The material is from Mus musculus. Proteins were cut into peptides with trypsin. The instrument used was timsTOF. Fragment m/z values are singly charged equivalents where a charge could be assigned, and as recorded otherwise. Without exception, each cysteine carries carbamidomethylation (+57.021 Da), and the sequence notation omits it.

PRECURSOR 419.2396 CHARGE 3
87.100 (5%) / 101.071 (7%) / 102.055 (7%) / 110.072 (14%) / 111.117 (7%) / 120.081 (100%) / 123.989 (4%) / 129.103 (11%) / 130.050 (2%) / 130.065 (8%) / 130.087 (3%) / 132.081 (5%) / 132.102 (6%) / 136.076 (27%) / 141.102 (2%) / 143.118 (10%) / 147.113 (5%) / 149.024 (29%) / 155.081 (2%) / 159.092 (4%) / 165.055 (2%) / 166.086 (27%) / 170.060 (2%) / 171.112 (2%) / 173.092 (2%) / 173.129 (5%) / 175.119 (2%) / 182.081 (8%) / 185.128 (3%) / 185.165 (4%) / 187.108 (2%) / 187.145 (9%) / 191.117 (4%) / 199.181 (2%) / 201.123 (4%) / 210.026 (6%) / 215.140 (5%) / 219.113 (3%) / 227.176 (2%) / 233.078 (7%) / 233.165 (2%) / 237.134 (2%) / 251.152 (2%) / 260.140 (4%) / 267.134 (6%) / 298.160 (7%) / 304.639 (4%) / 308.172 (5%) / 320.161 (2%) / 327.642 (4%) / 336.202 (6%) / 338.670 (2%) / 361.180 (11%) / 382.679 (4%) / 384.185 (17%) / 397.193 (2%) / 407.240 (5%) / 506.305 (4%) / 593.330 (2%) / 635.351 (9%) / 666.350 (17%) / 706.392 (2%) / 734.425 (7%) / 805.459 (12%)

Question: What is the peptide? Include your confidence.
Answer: VVHAVEVALATF (very high)

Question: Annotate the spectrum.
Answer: 102.06 = imm. E | 110.07 = imm. H | 120.08 = imm. F | 166.09 = y1 | 267.13 = y2 | 308.17 = internal VHA | 320.16 = y3-H2O | 336.20 = b3 | 407.24 = b4 | 506.31 = b5 | 635.35 = b6 | 734.43 = b7 | 805.46 = b8

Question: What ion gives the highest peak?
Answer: m/z 120.081 = imm. F; the immonium ion of phenylalanine.